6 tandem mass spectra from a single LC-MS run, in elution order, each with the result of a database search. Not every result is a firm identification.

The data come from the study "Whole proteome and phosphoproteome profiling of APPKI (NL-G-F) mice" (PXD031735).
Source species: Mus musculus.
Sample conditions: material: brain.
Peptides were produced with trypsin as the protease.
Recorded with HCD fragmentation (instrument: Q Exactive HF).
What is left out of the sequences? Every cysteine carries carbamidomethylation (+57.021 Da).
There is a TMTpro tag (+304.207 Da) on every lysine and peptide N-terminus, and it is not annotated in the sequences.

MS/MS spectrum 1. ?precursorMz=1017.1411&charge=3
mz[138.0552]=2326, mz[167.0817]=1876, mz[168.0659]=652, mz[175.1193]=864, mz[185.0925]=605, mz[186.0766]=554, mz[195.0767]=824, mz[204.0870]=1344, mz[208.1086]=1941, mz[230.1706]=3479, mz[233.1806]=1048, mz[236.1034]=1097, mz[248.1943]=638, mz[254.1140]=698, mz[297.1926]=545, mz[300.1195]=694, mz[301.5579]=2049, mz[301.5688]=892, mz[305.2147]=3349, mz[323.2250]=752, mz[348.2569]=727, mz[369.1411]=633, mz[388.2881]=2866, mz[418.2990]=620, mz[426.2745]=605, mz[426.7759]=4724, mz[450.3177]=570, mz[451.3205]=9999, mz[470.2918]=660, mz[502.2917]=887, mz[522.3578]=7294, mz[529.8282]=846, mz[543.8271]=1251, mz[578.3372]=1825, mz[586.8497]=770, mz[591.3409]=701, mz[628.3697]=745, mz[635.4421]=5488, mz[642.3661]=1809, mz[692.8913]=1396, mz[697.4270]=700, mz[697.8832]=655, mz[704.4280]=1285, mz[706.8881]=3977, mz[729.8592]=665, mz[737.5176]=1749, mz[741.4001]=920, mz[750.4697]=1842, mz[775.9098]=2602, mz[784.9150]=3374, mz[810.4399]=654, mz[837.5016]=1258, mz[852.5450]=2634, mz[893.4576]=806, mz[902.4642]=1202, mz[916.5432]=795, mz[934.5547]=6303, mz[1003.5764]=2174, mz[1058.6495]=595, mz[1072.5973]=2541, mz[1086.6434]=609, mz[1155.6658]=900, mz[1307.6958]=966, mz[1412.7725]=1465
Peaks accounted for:
  451.32 y1
  522.36 y2
  934.55 y6
  635.44 y3
  426.78 b2++
  706.89 b7-H3PO4++
  305.21 cleaved tag
  852.55 b2
  1003.58 y7-H3PO4
  167.08 int(PS-H2O)
  750.47 y4
  578.34 b5-H3PO4++
  642.37 b6-H3PO4++
  737.52 b1
  1412.77 b7-H3PO4
  837.50 y5
  543.83 b4++
  1155.67 b5-H3PO4
  502.29 y7-H3PO4++
  916.54 y6-H2O
  300.12 int(PSD)
  470.29 b3++
  1086.64 b4
  185.09 int(PS)
  1058.65 a4
Proposed sequence: KDSFS(ph)QESS(ph)PSS(ph)PSDLAK
Estimated confidence: low, 55%
Close rivals: KDSFS(ph)QESSPS(ph)S(ph)PSDLAK (very low, 35%); KDSFS(ph)QES(ph)SPSS(ph)PSDLAK (very low, 10%)
Species: Mus musculus

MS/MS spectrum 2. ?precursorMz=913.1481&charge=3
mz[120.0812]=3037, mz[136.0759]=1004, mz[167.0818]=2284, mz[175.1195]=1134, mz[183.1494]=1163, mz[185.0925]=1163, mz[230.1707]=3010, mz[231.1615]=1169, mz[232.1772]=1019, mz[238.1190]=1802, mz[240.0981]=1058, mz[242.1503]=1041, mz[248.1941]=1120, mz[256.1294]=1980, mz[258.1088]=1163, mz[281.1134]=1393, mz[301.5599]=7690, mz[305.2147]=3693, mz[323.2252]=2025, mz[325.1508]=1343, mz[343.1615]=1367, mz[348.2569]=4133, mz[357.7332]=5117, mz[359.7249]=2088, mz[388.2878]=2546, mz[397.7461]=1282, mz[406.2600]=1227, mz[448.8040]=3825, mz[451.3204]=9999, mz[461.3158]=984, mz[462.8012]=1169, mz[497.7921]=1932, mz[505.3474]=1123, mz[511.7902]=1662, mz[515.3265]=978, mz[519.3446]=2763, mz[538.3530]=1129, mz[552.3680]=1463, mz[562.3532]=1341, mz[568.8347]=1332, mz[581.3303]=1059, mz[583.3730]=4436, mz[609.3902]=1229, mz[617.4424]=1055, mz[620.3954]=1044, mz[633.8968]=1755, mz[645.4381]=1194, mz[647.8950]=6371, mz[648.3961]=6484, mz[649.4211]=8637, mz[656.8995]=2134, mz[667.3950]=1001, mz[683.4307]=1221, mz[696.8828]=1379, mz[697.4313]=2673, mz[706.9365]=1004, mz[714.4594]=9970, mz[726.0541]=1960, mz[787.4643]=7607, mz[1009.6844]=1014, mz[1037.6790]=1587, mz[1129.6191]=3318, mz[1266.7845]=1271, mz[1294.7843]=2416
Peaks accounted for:
  451.32 y1
  714.46 b4-H3PO4
  649.42 y3
  648.40 b9-H3PO4++ iso1
  647.90 b9-H3PO4++
  357.73 b4-H3PO4++
  583.37 b8-H3PO4++
  305.21 cleaved tag
  519.34 b7-H3PO4++
  697.43 b10-H3PO4++
  1294.78 b9-H3PO4
  167.08 int(PS-H2O)
  359.72 y4-H3PO4++
  323.23 b3++
  256.13 int(PSA)
  238.12 int(PSA-H2O)
  511.79 b6++
  1037.68 b7-H3PO4
  552.37 y2
  696.88 b9++
  343.16 int(PSAS)
  406.26 b5-H3PO4++
  645.44 b3
  462.80 b6-H3PO4++
  231.16 b1++
  185.09 int(PS)
  258.11 int(QE)
  581.33 int(PLLQE)
  240.10 int(QE-H2O)
  617.44 a3
  242.15 int(LQ)
  461.32 b1
  515.33 b2-NH3
Proposed sequence: RALS(ph)PLLQEVPSASSS(ph)PTK via the M+1 peak
Estimated confidence: fairly high, 85%
Close rivals: RALS(ph)PLLQEVPSAS(ph)SSPTK via the M+1 peak (very low, 5%); RALS(ph)PLLQEVPSASS(ph)SPTK via the M+1 peak (very low, 5%)
Calculated monoisotopic mass: 2735.4157 Da; Share of listed intensity explained: 59%; Species: Mus musculus; Residues whose order the peaks leave open: A2-L3, S4-L6, L7-E9, V10-S16

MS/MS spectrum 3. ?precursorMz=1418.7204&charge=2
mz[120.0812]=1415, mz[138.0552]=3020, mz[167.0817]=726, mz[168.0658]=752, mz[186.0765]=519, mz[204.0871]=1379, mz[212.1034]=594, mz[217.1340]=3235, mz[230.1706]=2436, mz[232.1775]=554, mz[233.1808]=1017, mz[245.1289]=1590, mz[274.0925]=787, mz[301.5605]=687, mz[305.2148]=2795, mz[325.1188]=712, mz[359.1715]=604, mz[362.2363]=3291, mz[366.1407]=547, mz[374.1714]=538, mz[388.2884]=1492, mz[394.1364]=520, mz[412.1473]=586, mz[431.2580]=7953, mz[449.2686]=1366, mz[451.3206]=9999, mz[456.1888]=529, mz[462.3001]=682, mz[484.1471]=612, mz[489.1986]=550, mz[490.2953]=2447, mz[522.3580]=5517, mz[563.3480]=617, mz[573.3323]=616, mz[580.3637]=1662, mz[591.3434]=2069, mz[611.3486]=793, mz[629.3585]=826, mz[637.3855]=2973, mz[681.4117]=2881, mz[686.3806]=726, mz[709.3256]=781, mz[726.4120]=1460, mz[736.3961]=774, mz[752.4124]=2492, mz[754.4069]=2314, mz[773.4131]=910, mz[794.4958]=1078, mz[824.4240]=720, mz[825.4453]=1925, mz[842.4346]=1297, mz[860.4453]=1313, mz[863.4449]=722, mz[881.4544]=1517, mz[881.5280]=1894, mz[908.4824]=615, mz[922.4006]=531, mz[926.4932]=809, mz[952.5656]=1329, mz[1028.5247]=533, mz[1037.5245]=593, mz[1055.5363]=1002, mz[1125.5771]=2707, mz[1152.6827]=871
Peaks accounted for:
  451.32 y1
  431.26 b2-H3PO4
  362.24 b1
  681.41 y3
  305.21 cleaved tag
  825.45 y13-NH3++
  881.53 y5
  580.36 y2
  952.57 y6
  860.45 b7-H3PO4
  794.50 y4
  773.41 b6-H3PO4
  1152.68 y8
  629.36 b4-H3PO4
  709.33 b4-H2O
  686.38 b5-H3PO4
Proposed sequence: GS(ph)PTGSSPNNASELSLASLTEK via the M+1 peak
Estimated confidence: medium, 75%
Close rivals: GSPTGSS(ph)PNNASELSLASLTEK via the M+1 peak (very low, 10%); GSPTGS(ph)SPNNASELSLASLTEK via the M+1 peak (very low, 5%)
Species: Mus musculus

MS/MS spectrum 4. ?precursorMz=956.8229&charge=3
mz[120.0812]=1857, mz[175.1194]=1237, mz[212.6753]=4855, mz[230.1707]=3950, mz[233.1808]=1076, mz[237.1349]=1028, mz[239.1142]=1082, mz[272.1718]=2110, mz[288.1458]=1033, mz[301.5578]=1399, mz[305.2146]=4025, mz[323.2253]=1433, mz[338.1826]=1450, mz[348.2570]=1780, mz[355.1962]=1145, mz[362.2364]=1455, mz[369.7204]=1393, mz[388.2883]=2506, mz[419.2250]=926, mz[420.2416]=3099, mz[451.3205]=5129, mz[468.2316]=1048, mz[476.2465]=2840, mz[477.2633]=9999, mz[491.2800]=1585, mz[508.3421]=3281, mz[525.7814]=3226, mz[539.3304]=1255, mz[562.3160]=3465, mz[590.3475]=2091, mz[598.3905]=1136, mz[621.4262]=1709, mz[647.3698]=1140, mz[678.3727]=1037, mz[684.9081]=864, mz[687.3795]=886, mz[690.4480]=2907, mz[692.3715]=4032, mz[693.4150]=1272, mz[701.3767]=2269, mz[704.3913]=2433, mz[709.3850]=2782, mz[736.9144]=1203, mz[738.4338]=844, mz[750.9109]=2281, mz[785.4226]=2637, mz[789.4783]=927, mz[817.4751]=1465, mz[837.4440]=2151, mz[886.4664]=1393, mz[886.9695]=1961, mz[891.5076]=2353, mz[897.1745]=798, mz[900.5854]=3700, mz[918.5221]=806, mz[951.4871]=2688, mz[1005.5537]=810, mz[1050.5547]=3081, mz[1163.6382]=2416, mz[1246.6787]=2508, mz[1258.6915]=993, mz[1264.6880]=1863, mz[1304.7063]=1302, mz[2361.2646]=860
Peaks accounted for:
  477.26 b2
  451.32 y1
  305.21 cleaved tag
  900.59 y6-H3PO4
  508.34 y2
  690.45 y4-H3PO4
  704.39 b5
  590.35 b3
  886.97 b15-H3PO4++ iso1
  621.43 y3
  817.48 b6
  362.24 b1
  886.47 b15-H3PO4++
  1304.71 b11
  647.37 b4
  789.48 a6
  1005.55 b8
  918.52 b7
Proposed sequence: GDIGGLTSALDNQRS(ph)PLS(ph)LGK via the M+1 peak
Estimated confidence: fairly high, 90%
Calculated monoisotopic mass: 2866.4488 Da; Share of listed intensity explained: 35%; Species: Mus musculus; Residues whose order the peaks leave open: A9-D11, N12-S18

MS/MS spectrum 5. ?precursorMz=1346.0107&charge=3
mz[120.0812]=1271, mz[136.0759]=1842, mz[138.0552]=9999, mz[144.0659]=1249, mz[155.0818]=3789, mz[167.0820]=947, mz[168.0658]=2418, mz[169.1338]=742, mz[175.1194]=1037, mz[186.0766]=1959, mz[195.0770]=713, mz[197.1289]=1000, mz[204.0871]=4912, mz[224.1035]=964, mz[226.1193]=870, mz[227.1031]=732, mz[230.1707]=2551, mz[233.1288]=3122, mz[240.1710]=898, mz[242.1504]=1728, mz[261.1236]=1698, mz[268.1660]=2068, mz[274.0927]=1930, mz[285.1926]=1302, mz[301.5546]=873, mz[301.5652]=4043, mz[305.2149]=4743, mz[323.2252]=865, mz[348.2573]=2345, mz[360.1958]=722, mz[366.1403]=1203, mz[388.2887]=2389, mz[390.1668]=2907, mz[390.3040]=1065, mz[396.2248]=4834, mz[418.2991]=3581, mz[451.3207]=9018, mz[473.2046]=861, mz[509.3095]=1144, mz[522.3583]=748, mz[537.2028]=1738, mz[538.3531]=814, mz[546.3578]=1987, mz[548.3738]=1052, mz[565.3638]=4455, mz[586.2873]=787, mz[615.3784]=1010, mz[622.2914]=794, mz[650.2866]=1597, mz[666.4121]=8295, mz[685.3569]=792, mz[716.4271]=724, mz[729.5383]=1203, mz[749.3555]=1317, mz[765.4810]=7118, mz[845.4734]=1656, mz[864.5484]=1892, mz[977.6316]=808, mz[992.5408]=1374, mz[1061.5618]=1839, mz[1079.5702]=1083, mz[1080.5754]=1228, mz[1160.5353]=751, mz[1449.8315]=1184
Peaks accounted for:
  451.32 y1
  666.41 y3
  765.48 y4
  396.22 int(PGLQ)
  305.21 cleaved tag
  565.36 y2
  418.30 b1
  390.17 int(PYE)
  268.17 int(PGL)
  546.36 b2
  864.55 y5
  136.08 immonium Y
  537.20 int(PYEM(ox))
  845.47 b5-H3PO4
  650.29 int(PYEM(ox)L)
  992.54 b6-H3PO4
  749.36 int(PYEM(ox)LV)
  120.08 immonium F
  1080.58 b7-H3PO4 iso1
  1449.83 y10-CH4SO
  509.31 int(PGLQI)
  1079.57 b7-H3PO4
  390.30 a1
  615.38 b3-H3PO4
  977.63 y6
  685.36 a3
  716.43 b4-H3PO4
  360.20 int(M(ox)LV)
Proposed sequence: LQS(ph)TEFSPSGSEAGSPGLQIYPYEM(ox)LVVTNK via the M+2 peak
Estimated confidence: low, 50%
Close rivals: LQST(ph)EFSPSGSEAGSPGLQIYPYEM(ox)LVVTNK via the M+2 peak (very low, 30%); LQSTEFS(ph)PSGSEAGSPGLQIYPYEM(ox)LVVTNK via the M+2 peak (very low, 5%)
Species: Mus musculus

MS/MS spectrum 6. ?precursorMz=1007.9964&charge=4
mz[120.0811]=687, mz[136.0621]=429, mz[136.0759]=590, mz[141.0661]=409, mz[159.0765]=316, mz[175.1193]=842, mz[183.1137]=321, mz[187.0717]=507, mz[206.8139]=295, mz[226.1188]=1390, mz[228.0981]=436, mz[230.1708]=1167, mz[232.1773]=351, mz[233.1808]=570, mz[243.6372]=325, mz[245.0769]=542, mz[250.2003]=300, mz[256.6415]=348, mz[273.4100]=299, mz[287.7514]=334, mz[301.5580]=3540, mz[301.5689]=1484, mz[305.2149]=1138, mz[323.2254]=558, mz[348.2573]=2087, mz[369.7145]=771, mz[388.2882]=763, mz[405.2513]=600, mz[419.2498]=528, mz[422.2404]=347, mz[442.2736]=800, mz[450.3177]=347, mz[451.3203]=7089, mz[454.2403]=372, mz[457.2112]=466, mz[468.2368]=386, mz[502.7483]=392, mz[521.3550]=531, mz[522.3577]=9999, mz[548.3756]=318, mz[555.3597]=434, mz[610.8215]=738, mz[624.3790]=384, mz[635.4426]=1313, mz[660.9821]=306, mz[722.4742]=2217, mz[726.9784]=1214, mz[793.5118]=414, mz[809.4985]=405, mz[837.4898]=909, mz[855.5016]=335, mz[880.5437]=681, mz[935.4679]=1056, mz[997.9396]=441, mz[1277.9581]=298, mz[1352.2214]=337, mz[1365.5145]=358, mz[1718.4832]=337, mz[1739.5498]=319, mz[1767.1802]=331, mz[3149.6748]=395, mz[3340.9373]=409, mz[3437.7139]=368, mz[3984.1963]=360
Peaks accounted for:
  522.36 y2
  451.32 y1
  722.47 y4
  226.12 int(PQ)
  635.44 y3
  305.21 cleaved tag
  935.47 b5
  837.49 b5-H3PO4
  442.27 b1
  369.71 b4-H3PO4++
  880.54 y6
  245.08 int(DE)
  419.25 b5-H3PO4++
  187.07 int(AD)
  555.36 b2
  793.51 y5
  141.07 int(TG-H2O)
  502.75 b6-H3PO4++
  468.24 b5++
  624.38 b3-H3PO4
  159.08 int(TG)
Proposed sequence: HLS(ph)NVS(ph)STGSIDM(ox)VDSPQLATLADEVSASLAK via the M+1 peak
Estimated confidence: low, 45%
Close rivals: HLS(ph)NVSSTGSIDM(ox)VDS(ph)PQLATLADEVSASLAK via the M+1 peak (very low, 25%); HLS(ph)NVSS(ph)TGSIDM(ox)VDSPQLATLADEVSASLAK via the M+1 peak (very low, 5%); HLS(ph)NVSSTGS(ph)IDM(ox)VDSPQLATLADEVSASLAK via the M+1 peak (very low, 5%)